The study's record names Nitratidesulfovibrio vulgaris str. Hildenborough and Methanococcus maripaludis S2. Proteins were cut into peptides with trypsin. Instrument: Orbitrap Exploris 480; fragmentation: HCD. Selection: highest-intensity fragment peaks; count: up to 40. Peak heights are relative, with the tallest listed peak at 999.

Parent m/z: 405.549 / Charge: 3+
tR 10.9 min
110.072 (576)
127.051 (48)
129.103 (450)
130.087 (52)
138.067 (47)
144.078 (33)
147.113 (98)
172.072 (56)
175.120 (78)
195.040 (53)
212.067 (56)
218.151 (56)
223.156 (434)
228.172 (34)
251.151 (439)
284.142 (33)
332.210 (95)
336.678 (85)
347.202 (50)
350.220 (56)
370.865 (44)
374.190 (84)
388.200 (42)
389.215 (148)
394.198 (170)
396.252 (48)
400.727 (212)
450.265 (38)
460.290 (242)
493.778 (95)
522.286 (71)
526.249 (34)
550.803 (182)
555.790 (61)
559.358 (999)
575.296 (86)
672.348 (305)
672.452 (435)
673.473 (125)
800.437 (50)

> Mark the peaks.
y1 +K = 147.113, y2 +A = 218.151, y4 +GN = 389.215, y5 +W = 575.296, y6 +P = 672.348, y6(2+) = 336.678, y7 +K = 800.437, y7(2+) = 400.727, y8(2+) +V = 450.265, y9(2+) +S = 493.778, y10(2+) +G = 522.286, y11(2+) +G = 550.803, b2 +NG = 172.072, y1-H2O = 129.103, y1-NH3 = 130.087, b3-NH3 = 212.067, b11-NH3(2+) = 526.249, a2 = 144.078

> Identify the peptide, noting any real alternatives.
NGGSVKPWGNAK
Estimated confidence: 0.99
Lower-ranked matches: -

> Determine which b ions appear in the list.
b2.

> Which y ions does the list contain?
y1, y2, y4, y5, y6, y7, y8, y9, y10 and y11.